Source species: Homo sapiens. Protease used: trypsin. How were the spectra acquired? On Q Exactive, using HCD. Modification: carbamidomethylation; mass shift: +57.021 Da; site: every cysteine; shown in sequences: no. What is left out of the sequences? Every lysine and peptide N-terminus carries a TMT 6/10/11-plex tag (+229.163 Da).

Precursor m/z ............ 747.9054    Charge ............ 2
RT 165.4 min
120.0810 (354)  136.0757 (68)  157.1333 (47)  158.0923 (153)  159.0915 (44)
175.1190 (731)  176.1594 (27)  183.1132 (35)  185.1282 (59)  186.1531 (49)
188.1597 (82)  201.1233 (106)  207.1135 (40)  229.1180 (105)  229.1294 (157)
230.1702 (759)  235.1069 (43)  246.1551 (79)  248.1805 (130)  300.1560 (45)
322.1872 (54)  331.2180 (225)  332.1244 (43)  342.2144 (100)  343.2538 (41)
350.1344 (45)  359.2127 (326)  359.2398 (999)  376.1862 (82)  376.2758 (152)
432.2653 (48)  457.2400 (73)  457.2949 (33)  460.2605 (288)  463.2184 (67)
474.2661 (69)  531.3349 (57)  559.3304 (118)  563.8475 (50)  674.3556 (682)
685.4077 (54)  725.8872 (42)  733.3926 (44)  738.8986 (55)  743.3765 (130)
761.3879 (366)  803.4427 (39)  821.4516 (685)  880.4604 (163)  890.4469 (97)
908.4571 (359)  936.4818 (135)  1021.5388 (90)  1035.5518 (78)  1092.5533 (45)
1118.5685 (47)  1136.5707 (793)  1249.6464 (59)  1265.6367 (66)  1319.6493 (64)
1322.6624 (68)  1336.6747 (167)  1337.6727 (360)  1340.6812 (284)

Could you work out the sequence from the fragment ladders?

Given a precursor m/z of 747.9054 and a charge of 2+, the neutral mass equals 1493.796 Da.

From a start of water plus a proton (19.018), the y ions read from the C-terminal end:
y1 175.1190: +156.1012 = R
y2 246.1551: +71.0361 = A
y3 359.2398: +113.0847 = L/I
y4 474.2661: +115.0263 = D
y 821.4516: +347.1855 = an unassigned stretch
y 936.4818: +115.0302 = D
y 1035.5518: +99.0700 = V
Difference between MH+ and the last y ion: 459.25 = a gap, perhaps E + T, after taking off the terminal +229.16

b ions in order from the N-terminus, measured from a proton (1.007):
b1 359.2127: +358.2054 = E with the terminal +229.16
b2 460.2605: +101.0478 = T
b3 559.3304: +99.0699 = V
b4 674.3556: +115.0252 = D
b5 761.3879: +87.0323 = S
b6 908.4571: +147.0692 = F
b7 1021.5388: +113.0817 = L/I
b8 1136.5707: +115.0319 = D
b9 1249.6464: +113.0757 = L/I
Delta mass, final b ion to full peptide (MH+ minus water): 227.15 = a gap, perhaps A + R, or L/I + N, or Q + V

Sequence matched: ETVDSFLDLAR (theoretical mass 1493.793 Da). Telling L from I takes more than these masses.

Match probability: 99%
Assigned peaks: 120.0810 is imm. F, 157.1333 is int(LA-CO), 158.0923 is y1-NH3, 175.1190 is y1, 183.1132 is int(TV-H2O), 185.1282 is int(LA), 201.1233 is int(TV), 207.1135 is int(SF-CO), 229.1180 is int(LD), 229.1294 is y2-NH3, 230.1702 is whole tag, 235.1069 is int(SF), 246.1551 is y2, 300.1560 is int(DLA), 331.2180 is a1, 332.1244 is int(DSF-H2O), 342.2144 is y3-NH3, 350.1344 is int(DSF), 359.2127 is b1, 359.2398 is y3, 376.1862 is int(FLD), 432.2653 is a2, 457.2400 is y4-NH3, 460.2605 is b2, 463.2184 is int(DSFL), 474.2661 is y4, 531.3349 is a3, 559.3304 is b3, 674.3556 is b4, 733.3926 is a5, 738.8986 is parent-H2O^2, 743.3765 is b5-H2O, 761.3879 is b5, 803.4427 is y7-H2O, 821.4516 is y7, 880.4604 is a6, 890.4469 is b6-H2O, 908.4571 is b6, 936.4818 is y8, 1021.5388 is b7, 1035.5518 is y9, 1136.5707 is b8, 1249.6464 is b9